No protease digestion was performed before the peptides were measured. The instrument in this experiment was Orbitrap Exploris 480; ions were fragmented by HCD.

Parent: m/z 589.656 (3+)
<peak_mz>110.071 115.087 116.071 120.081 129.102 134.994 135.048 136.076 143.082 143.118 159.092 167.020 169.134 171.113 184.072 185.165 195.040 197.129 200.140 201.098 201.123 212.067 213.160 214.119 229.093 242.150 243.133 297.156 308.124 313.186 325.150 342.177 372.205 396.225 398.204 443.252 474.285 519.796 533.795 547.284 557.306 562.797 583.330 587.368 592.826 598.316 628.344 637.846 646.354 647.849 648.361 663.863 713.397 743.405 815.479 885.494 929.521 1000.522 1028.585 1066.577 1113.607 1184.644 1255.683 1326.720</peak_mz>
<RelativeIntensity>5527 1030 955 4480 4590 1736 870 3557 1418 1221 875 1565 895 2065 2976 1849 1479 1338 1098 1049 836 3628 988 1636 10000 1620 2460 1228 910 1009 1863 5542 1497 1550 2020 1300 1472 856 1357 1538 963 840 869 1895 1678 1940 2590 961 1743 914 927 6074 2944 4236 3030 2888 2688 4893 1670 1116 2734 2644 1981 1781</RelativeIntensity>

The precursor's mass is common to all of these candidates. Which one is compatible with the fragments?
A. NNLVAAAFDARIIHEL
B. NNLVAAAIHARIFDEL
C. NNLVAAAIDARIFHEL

Option C.

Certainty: confident, 99%
Marked peaks:
| m/z | ion |
|---|---|
| 398.204 | y3 |
| 885.494 | y7 |
| 443.252 | y7^2 |
| 1000.522 | y8 |
| 1113.607 | y9 |
| 557.306 | y9^2 |
| 1184.644 | y10 |
| 592.826 | y10^2 |
| 1255.683 | y11 |
| 628.344 | y11^2 |
| 1326.720 | y12 |
| 663.863 | y12^2 |
| 713.397 | y13^2 |
| 229.093 | b2 |
| 342.177 | b3 |
| 243.133 | y2-18 |
| 212.067 | b2-17 |
| 325.150 | b3-17 |
| 201.098 | a2 |
| 115.087 | internal-AA-28 |
| 143.082 | internal-AA |
| 143.118 | internal-VA-28 |
| 171.113 | internal-VA |
| 185.165 | internal-LV-28 |
| 213.160 | internal-LV |
| 214.119 | internal-AAA |
| 242.150 | internal-VAA |
| 313.186 | internal-VAAA |
| 110.071 | Imm-H |
| 120.081 | Imm-F |